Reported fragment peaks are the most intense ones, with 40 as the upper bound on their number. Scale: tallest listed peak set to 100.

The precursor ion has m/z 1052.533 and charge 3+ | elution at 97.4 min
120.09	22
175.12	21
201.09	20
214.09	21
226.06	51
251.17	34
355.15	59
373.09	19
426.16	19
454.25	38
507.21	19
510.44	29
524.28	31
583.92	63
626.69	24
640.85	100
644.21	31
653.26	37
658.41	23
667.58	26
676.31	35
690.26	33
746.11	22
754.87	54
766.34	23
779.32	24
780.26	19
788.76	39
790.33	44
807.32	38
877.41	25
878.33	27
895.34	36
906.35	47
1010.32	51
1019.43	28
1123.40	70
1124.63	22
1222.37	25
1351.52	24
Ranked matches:
* LHK(+57.02)AHYVLM(+15.99)NVEAPQEVIDELETTFR, 45%
* LHKAH(+57.02)YVLM(+15.99)NVEAPQEVIDELETTFR, 20%
Positional isomers that this scan does not fully resolve.
Peak identities (best match):
640.85,b10^2
1123.40,y9
583.92,b9^2
754.87,b12^2
1010.32,y8
906.35,b7
790.33,b13^2
788.76,y13^2
807.32,b6
653.26,y5
895.34,y7
676.31,y11^2
690.26,b11^2
524.28,y4
644.21,b5
510.44,b8^2
1019.43,b8
1222.37,y10
779.32,a6
1351.52,y11
766.34,y6
120.09,F immonium
175.12,y1
507.21,b4

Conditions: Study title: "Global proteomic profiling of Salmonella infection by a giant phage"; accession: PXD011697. The biological material was derived from Salmonella phage SPN3US. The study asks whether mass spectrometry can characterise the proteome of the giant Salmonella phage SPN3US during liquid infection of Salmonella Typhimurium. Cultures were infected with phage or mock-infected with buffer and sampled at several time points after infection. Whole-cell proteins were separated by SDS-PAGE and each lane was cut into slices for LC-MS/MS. Recorded for this sample: material: cells; medium: M9CA medium with glucose. The proteins underwent trypsin digestion. Run on Orbitrap Fusion Lumos. MS2 resolution: low (0.5 m/z tolerance).